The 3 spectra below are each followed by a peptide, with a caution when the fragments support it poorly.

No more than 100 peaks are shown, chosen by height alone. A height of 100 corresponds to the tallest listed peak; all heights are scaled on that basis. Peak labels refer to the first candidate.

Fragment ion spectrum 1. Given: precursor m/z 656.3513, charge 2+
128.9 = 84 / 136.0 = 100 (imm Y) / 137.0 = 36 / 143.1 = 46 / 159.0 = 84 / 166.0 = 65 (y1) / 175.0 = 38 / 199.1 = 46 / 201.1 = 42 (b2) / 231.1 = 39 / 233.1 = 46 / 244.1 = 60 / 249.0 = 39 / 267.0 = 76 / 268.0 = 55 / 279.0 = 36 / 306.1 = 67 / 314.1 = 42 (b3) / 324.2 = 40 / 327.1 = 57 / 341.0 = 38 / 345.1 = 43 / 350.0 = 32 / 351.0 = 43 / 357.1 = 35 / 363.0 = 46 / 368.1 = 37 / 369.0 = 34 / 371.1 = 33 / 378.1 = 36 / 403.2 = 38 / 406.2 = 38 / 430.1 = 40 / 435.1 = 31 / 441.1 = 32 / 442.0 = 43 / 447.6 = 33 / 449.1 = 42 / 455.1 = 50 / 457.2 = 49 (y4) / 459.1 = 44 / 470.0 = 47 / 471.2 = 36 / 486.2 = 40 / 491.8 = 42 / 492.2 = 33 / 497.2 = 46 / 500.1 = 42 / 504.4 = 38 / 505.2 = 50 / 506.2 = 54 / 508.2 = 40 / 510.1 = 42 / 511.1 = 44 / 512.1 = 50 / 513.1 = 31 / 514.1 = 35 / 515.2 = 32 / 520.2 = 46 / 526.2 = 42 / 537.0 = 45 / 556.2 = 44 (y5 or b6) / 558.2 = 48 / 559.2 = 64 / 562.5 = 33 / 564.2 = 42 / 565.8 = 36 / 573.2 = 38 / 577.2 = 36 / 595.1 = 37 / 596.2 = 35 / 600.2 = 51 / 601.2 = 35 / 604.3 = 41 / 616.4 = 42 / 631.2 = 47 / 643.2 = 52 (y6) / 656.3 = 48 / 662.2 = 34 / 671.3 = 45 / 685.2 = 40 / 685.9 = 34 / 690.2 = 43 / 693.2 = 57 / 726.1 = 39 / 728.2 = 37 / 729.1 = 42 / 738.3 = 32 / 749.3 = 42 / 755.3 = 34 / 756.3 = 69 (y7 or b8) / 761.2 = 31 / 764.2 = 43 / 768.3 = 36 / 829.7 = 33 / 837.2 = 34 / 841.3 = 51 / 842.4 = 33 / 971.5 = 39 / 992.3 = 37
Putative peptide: LSINAGISVGYAF
Confidence: 35%

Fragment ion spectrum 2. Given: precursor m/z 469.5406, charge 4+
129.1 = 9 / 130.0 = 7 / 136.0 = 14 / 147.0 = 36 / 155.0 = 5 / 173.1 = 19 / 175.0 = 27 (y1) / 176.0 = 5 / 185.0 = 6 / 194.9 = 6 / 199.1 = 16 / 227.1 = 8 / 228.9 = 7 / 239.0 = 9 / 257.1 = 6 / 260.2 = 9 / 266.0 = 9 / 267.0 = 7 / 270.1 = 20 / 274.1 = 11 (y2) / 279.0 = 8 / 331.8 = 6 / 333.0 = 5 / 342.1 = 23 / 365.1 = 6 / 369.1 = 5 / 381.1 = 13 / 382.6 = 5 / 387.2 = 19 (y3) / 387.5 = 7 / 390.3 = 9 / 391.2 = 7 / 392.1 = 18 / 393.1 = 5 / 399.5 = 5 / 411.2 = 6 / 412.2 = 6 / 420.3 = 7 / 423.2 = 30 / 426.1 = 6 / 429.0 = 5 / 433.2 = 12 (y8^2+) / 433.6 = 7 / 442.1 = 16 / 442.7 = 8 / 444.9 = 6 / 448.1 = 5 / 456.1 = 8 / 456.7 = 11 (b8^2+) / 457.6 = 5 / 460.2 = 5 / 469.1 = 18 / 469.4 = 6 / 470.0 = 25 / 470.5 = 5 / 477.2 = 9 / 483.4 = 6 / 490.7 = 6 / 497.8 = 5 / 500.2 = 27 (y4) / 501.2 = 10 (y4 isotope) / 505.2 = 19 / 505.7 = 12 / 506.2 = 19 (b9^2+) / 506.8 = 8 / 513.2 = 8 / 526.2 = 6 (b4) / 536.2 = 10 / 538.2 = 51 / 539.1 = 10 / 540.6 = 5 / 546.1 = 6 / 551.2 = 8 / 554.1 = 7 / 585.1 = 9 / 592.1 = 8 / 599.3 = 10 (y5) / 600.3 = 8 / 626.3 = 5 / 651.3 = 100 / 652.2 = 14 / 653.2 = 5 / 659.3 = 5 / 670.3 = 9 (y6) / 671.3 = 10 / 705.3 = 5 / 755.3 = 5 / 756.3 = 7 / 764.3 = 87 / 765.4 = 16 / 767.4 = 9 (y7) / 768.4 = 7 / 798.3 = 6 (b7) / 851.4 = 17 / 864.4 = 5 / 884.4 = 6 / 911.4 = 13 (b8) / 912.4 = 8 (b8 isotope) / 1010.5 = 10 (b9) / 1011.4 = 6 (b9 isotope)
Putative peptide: KFIHSQGIVPPAVLLVR picked at isotope +1
Confidence: 99%
Elemental formula: C89H148N24O20
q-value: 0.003

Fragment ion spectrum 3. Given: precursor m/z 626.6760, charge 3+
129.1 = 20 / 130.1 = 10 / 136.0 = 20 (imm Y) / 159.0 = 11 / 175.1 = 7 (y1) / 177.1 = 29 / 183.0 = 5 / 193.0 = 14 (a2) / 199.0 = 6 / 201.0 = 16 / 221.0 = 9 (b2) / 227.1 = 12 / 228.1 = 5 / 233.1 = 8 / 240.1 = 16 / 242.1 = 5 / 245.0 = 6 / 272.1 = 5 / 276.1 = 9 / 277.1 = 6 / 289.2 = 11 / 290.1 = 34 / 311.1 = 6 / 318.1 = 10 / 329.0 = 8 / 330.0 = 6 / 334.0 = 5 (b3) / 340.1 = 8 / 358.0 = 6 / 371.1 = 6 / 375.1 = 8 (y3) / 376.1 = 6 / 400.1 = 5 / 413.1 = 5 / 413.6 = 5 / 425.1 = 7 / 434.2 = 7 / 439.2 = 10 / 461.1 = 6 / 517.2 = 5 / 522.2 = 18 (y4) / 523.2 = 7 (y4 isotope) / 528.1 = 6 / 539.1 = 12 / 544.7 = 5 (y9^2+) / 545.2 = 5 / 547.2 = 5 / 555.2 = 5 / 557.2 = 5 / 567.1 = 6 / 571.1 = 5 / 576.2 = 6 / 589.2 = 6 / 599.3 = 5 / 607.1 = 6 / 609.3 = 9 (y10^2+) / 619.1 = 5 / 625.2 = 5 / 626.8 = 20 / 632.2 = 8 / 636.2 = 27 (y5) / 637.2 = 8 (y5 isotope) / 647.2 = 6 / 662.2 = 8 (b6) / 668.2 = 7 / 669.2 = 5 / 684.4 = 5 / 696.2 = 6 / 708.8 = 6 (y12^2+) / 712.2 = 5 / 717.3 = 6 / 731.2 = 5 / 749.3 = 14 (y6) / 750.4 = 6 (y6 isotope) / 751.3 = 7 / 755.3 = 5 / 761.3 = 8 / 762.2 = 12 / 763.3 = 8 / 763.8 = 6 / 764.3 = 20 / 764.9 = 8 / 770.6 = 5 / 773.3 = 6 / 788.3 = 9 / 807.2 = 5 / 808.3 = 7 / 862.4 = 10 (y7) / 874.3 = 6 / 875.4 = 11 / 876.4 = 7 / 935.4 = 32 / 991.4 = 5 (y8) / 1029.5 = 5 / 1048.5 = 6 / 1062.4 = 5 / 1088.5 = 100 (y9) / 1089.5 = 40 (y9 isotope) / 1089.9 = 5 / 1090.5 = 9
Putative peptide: GYIQAEKPELINFTVR
Confidence: 99%
Elemental formula: C86H136N22O25
Mass error: +0.8 ppm
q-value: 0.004

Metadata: The sample is from Trichodesmium erythraeum IMS101. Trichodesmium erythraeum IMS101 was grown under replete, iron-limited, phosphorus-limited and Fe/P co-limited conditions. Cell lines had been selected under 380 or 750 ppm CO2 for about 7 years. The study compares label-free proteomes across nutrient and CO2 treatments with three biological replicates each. Experimental condition: strain: IMS101. Enzymatic digestion was performed using trypsin. The mass spectrometer was Orbitrap Fusion. Fragment tolerance: 0.5 m/z.